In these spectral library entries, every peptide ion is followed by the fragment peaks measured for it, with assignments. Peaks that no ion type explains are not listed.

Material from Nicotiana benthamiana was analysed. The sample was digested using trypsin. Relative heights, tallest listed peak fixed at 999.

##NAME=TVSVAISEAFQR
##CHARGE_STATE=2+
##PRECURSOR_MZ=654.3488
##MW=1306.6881
m/z = 303.173 rel_int = 84 ion = y2;
m/z = 369.215 rel_int = 86 ion = b4-H2O;
m/z = 371.229 rel_int = 117 ion = internal-SVAI;
m/z = 458.262 rel_int = 65 ion = b5;
m/z = 501.767 rel_int = 12 ion = y9-H2O 2+;
m/z = 521.280 rel_int = 58 ion = y4;
m/z = 545.285 rel_int = 118 ion = y10-H2O 2+;
m/z = 553.334 rel_int = 112 ion = b6-H2O;
m/z = 645.350 rel_int = 70 ion = p-H2O 2+;
m/z = 737.355 rel_int = 999 ion = y6;
m/z = 850.445 rel_int = 438 ion = y7;
m/z = 858.463 rel_int = 46 ion = b9;
m/z = 921.481 rel_int = 246 ion = y8;
m/z = 1020.543 rel_int = 95 ion = y9;
m/z = 1107.574 rel_int = 774 ion = y10
Confidence in the match: 99%

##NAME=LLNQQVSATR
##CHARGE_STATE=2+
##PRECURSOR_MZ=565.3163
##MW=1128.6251
m/z = 227.172 rel_int = 72 ion = b2;
m/z = 313.219 rel_int = 46 ion = a3;
m/z = 347.210 rel_int = 63 ion = y3;
m/z = 371.166 rel_int = 57 ion = internal-NQQ;
m/z = 434.238 rel_int = 227 ion = y4;
m/z = 469.277 rel_int = 38 ion = b4;
m/z = 508.772 rel_int = 67 ion = y9 2+;
m/z = 533.303 rel_int = 434 ion = y5;
m/z = 556.305 rel_int = 123 ion = p-H2O 2+;
m/z = 580.311 rel_int = 40 ion = b5-NH3;
m/z = 597.336 rel_int = 101 ion = b5;
m/z = 643.360 rel_int = 38 ion = y6-H2O;
m/z = 661.365 rel_int = 36 ion = y6;
m/z = 696.403 rel_int = 53 ion = b6;
m/z = 772.396 rel_int = 125 ion = y7-NH3;
m/z = 783.436 rel_int = 25 ion = b7;
m/z = 885.459 rel_int = 44 ion = y8-H2O;
m/z = 903.462 rel_int = 744 ion = y8;
m/z = 1129.631 rel_int = 999 ion = p
Confidence in the match: 99%